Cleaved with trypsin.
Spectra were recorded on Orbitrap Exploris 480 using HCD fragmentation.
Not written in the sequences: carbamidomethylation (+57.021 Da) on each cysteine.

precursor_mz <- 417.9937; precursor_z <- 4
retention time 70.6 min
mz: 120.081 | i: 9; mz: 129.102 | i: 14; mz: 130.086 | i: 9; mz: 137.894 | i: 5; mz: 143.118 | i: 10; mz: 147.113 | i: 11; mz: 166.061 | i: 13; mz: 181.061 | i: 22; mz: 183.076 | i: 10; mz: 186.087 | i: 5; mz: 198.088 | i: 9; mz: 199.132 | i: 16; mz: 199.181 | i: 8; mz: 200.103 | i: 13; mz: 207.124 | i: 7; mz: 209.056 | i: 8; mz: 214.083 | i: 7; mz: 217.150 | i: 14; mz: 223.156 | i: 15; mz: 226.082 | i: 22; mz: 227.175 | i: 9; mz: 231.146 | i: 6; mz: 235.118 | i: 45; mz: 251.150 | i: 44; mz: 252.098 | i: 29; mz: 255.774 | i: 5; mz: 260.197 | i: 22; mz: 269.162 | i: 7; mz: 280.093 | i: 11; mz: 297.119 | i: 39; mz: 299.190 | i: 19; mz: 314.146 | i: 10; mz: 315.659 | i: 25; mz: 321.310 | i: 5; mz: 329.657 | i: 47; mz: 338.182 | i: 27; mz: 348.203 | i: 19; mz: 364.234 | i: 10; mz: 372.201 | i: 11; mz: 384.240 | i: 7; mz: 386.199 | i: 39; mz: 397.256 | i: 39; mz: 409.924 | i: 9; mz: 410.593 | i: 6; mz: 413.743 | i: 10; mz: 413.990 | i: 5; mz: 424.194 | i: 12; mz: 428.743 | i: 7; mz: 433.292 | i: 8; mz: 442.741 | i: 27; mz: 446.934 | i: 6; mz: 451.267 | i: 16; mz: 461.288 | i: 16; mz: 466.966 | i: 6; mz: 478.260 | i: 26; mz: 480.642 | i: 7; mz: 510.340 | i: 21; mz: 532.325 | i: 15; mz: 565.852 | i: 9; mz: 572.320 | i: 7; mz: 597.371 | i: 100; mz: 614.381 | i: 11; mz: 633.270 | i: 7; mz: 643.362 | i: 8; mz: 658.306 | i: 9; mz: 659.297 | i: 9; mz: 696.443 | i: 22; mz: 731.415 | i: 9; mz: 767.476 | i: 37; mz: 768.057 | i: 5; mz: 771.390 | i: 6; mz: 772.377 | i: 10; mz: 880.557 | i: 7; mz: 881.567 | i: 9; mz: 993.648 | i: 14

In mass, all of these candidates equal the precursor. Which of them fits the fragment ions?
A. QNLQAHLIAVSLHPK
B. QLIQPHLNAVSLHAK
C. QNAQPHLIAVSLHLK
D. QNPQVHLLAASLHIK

QNAQPHLIAVSLHLK, choice C.

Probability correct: 99%
Fragment annotation: 597.371: y5; 329.657: b6-H2O++; 235.118: PH internal; 251.150: HL internal; 386.199: b7-H2O++; 297.119: b3-NH3; 397.256: y3; 767.476: y7; 442.741: b8-H2O++; 338.182: SLH internal; 478.260: b9-H2O++; 260.197: y2; 696.443: y6; 226.082: b2-NH3; 510.340: y4; 348.203: PHL internal; 299.190: y5++; 461.288: PHLI internal; 199.132: y3++; 451.267: SLHL internal; 532.325: PHLIA internal; 223.156: HL-CO internal; 993.648: y9; 129.102: y1-H2O; 200.103: AQ internal; 424.194: b4-H2O; 147.113: y1; 614.381: y11++; 314.146: b3; 364.234: HLI internal; 772.377: b7-NH3; 409.924: y11+++; 565.852: y10++; 130.086: y1-NH3; 658.306: b6-H2O; 227.175: LI internal; 199.181: LI-CO internal; 384.240: y7++; 880.557: y8; 207.124: PH-CO internal; 771.390: b7-H2O; 186.087: NA internal